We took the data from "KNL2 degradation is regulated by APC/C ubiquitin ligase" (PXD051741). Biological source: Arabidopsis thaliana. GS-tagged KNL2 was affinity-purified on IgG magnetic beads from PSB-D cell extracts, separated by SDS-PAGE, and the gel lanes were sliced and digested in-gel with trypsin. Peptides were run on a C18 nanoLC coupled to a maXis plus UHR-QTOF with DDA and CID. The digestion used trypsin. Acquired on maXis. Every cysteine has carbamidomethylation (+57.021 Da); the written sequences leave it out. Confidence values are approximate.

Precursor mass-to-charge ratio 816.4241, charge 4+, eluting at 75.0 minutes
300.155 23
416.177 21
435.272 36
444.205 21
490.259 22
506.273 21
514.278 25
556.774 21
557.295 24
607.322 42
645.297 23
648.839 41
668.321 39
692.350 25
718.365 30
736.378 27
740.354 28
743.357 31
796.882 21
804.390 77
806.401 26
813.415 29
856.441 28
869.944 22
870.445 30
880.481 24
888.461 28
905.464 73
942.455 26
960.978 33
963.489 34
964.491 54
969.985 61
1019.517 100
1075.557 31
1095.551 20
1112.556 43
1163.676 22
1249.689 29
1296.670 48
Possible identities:
#1 VAELTDNIQQIVEALQNSPHVEVQGDFIR (confidence 99%)
Chemical formula: C142H228N40O48
Theoretical neutral mass: 3261.6630 Da
Precursor error: +1.3 ppm
Matched intensity: 51%
Bonds covered: 13 of 28
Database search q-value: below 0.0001
Measured neutral mass: 3261.667 Da
Identified fragments: b3 = 300.16, y3 = 435.27, int. LTDN = 444.21, y5 = 607.32, y11 2+ = 648.84, y12 2+ = 692.35, b7 = 743.36, b8 = 856.44, y15 2+ = 869.94, y15 2+ 13C = 870.45, y16 2+ = 905.46, y17-H2O 2+ = 960.98, y8 = 963.49, y17 2+ = 969.99, y18 2+ = 1019.52, b10 = 1112.56, y11 = 1296.67